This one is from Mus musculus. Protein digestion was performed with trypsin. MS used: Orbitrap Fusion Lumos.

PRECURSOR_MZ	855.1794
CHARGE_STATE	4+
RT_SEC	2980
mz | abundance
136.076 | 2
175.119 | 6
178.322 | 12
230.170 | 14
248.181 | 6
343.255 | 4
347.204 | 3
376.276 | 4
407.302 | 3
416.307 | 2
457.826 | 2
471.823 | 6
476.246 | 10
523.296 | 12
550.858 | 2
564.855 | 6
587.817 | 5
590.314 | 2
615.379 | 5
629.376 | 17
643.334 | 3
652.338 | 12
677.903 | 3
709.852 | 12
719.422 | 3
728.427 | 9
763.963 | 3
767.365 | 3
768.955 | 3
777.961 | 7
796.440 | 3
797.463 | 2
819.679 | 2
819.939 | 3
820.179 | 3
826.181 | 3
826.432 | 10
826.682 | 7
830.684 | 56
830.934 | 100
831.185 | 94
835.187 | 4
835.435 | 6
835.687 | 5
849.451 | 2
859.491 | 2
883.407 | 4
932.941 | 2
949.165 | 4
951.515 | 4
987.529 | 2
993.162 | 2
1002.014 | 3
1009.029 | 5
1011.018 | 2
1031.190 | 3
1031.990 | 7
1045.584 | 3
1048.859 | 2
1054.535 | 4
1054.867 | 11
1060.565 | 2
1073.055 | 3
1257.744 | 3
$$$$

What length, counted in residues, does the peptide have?
23 residues.

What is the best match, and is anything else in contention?
[TMT6plex]-LLK[TMT6plex]EGEEPTVYS[Phospho]DDEEPK[TMT6plex]DETAR (almost certain)

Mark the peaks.
- 175.119: y1 +R
- 347.204: y3 +TA
- 476.246: y4 +E
- 1045.584: y7 +PK[TMT6plex]D
- 523.296: y7^2
- 587.817: y8^2 +E
- 652.338: y9^2 +E
- 709.852: y10^2 +D
- 767.365: y11^2 +D
- 343.255: b1 +[TMT6plex]-L
- 407.302: b3^2 +LK[TMT6plex]
- 471.823: b4^2 +E
- 564.855: b6^2 +GE
- 1257.744: b7 +E
- 629.376: b7^2
- 677.903: b8^2 +P
- 728.427: b9^2 +T
- 777.961: b10^2 +V
- 859.491: b11^2 +Y
- 643.334: y9-H2O^2
- 883.407: y13-H3PO4^2
- 932.941: y14-H3PO4^2
- 1031.990: y16-H3PO4^2
- 719.422: b9-H2O^2
- 768.955: b10-H2O^2
- 951.515: b13-H3PO4^2
- 1009.029: b14-H3PO4^2
- 830.684: precursor-H3PO4^4
- 136.076: Y immonium
- 230.170: cleaved tag
- 830.934: precursor-H3PO4^4 M+1
- 831.185: precursor-H3PO4^4 M+2

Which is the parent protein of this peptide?
Membrane-associated progesterone receptor component 1 (Pgrmc1, O55022), residues 170 to 192.

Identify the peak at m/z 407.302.
The peak at m/z 407.302 belongs to b3^2, i.e. the first 3 residues (LLK), charge 2+.